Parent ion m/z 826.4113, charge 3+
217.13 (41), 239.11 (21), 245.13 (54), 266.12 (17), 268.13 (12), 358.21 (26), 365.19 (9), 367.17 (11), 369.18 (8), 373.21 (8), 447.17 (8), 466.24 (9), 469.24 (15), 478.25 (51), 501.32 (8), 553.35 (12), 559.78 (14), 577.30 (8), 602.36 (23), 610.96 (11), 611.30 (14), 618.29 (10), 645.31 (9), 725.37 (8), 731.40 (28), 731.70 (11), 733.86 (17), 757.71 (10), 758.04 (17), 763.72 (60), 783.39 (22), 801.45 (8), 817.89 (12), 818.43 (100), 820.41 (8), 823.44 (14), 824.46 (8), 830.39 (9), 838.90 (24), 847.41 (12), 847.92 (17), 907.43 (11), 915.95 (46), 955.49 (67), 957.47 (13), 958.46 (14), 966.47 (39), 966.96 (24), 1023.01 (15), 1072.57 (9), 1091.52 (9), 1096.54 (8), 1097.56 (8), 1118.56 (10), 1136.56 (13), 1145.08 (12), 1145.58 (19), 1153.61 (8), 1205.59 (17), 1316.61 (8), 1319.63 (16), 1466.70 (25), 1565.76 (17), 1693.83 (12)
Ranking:
1) TSPFLTHQVFNSYHSETNLVR [0.99]
PTMs: none
Calculated mass: 2476.2135 Da
Matched intensity: 71%
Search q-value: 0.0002
Order taken from the database: T1-S2, N18-R21
Interpreted peaks: 818.43 y7, 955.49 y8, 763.72 y19+++, 245.13 int PF, 478.25 y8++, 915.95 y15++, 966.47 y16++, 731.40 y6, 358.21 int PFL, 1466.70 y12, 838.90 y14-NH3++, 602.36 y5, 783.39 y13++, 1145.58 y19++ isotope, 1565.76 y13, 733.86 y12++, 1205.59 y10, 1319.63 y11, 469.24 y8-H2O++, 1023.01 y17++, 559.78 y9++, 1136.56 y19-NH3++, 957.47 y16-H2O++, 1693.83 y14, 268.13 b3-H2O, 847.41 y14++, 1145.08 y19++, 367.17 int THQ, 907.43 y15-NH3++, 1118.56 y9, 466.24 int THQV, 830.39 b14++, 365.19 int HQV, 501.32 y4, 820.41 p-H2O+++, 1096.54 y18++

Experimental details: The sample under study is from Rattus norvegicus. The study compares the hepatotoxicity of 3-n-butylphthalide and its major metabolites in primary human and rat hepatocytes, and maps covalent protein adducts formed by the reactive metabolite 3-OH-NBP. It also tests whether glutathione or N-acetylcysteine reduces these adducts. The single deposited run appears to be a control sample from rat hepatocytes. The enzyme used for digestion was trypsin. Data were collected on Q Exactive HF-X.